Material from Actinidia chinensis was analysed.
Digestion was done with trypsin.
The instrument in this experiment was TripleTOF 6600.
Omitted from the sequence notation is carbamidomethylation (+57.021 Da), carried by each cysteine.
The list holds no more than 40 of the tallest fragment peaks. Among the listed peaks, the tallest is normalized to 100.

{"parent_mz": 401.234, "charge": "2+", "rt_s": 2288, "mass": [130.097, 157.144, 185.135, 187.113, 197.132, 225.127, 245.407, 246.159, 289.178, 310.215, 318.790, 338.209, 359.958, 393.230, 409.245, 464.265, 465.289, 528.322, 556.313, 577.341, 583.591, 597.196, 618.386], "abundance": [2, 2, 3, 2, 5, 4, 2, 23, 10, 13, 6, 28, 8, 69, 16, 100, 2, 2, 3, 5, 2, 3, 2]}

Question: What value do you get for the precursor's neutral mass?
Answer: Using (m/z − 1.00728) × 2, the mass is 800.453 Da.

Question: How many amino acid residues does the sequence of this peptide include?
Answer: Length: 7 residues.

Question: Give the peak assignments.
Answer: y(2) (246.159), y(3) (393.230), y(4) (464.265), y(5) (577.341), y(5)^2 (289.178), b(2) (225.127), b(3) (338.209), b(4) (409.245), b(5) (556.313), a(2) (197.132), a(3) (310.215), a(5) (528.322)

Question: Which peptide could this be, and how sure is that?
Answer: (pyro)-QLIAFAR
Confidence: 0.99
Runners-up: none found

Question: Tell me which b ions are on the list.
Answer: b2, b3, b4 and b5.